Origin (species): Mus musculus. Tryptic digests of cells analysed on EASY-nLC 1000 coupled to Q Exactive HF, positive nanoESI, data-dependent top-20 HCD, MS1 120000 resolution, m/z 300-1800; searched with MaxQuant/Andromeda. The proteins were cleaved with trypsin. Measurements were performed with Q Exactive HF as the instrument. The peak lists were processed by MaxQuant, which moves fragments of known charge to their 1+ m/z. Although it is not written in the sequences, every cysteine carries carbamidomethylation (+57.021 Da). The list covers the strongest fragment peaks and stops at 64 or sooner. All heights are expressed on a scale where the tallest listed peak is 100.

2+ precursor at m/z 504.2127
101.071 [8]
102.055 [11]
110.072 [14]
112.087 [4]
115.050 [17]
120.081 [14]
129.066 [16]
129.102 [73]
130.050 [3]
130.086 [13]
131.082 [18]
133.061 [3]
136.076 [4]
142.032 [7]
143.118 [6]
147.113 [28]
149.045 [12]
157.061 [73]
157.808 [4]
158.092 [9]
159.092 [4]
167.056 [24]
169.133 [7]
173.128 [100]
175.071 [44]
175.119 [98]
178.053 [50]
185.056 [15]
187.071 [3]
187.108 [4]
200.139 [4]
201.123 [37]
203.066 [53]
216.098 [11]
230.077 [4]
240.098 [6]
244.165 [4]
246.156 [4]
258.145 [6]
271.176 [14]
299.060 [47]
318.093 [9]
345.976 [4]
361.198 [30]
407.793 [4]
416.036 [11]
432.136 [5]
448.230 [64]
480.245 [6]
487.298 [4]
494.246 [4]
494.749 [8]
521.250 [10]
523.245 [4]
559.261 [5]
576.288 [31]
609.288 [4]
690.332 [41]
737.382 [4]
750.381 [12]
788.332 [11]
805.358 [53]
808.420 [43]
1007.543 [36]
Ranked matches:
1. SDN(+0.98)NQSWR (0.99)
Intensity explained: 38%; Backbone bonds with an ion: 6 of 7; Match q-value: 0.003; Order not fixed by the main ion series: S1-D2
Identified fragments: 175.119: y1, 361.198: y2, 448.230: y3, 576.288: y4, 690.332: y5, 805.358: y6, 203.066: b2, 318.093: b3, 432.136: b4, 158.092: y1-NH3, 559.261: y4-NH3, 788.332: y6-NH3, 185.056: b2-H2O, 175.071: a2, 101.071: imm. Q, 112.087: imm. R-NH3, 159.092: imm. W